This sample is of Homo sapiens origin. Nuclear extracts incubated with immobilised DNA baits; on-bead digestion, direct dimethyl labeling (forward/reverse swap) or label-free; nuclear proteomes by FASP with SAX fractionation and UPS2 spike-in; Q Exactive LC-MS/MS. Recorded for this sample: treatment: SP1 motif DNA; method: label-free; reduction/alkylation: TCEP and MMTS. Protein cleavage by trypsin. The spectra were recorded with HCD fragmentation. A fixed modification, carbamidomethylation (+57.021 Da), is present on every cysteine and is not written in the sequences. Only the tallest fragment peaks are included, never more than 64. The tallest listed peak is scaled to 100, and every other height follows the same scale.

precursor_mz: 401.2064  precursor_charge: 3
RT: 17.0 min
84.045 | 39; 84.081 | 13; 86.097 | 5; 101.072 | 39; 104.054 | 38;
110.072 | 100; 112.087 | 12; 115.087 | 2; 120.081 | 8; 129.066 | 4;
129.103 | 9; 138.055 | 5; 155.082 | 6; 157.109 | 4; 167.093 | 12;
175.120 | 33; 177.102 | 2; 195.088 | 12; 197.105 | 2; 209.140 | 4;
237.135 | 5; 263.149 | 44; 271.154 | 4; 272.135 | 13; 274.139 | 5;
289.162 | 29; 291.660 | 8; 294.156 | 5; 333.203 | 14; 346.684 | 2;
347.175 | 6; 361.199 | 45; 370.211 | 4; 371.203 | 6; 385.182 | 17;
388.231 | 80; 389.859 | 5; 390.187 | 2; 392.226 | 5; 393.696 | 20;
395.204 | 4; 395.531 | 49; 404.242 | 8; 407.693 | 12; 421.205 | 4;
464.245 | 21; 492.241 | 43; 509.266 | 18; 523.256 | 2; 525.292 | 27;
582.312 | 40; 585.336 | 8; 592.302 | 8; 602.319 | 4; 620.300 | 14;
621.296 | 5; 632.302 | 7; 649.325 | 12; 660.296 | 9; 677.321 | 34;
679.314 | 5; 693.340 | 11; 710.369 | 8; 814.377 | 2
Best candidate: RGFMQGHVNR (almost certain)
PTMs: none | Chemical formula: C50H80N20O13S | Source protein: ATP-dependent DNA/RNA helicase DHX36 (DHX36, Q9H2U1) | Taxon: Homo sapiens
What each peak is:
110.072	H immonium
388.231	y3
395.531	p-NH3 3+
361.199	b3
263.149	y4 2+
492.241	b4
582.312	y5
84.045	Q-NH3 immonium
101.072	Q immonium
104.054	M immonium
677.321	b6
175.120	y1
289.162	y2
525.292	y4
464.245	a4
333.203	a3
620.300	b5
272.135	y2-NH3
407.693	b7 2+
649.325	a6
195.088	int(GH)
112.087	R-NH3 immonium
167.093	int(GH-CO)
693.340	y6-NH3
660.296	b6-NH3
710.369	y6
291.660	y5 2+
592.302	a5
120.081	F immonium
371.203	y3-NH3
347.175	y6-NH3 2+
237.135	int(HV)
294.156	int(GHV)
209.140	int(HV-CO)
271.154	y2-H2O
157.109	y1-H2O
421.205	y7 2+
395.204	p-H2O 3+
814.377	b7
197.105	b2-NH3
523.256	y9 2+